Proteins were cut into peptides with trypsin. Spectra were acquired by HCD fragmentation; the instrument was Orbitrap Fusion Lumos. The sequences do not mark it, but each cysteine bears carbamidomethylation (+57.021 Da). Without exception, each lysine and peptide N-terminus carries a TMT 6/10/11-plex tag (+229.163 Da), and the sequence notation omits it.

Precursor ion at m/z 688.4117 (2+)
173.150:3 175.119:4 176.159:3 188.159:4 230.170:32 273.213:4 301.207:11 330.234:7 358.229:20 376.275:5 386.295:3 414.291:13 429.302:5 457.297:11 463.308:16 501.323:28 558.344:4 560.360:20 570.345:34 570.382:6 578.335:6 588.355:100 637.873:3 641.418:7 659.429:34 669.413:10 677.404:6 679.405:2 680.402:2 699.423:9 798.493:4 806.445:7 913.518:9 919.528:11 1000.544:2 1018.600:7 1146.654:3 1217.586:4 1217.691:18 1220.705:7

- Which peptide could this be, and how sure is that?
  QVLEVDSK
Est. probability: 99%

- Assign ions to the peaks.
  cleaved tag	230.170
a1	330.234
b1	358.229
y1	376.275
a2	429.302
b2	457.297
y2	463.308
b3	570.382
y3	578.335
y4	677.404
prec-H2O^2	679.405
b4	699.423
b5	798.493
y5	806.445
b6	913.518
y6	919.528
b7	1000.544
y7	1018.600

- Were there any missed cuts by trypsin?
  Missed cleavages: none.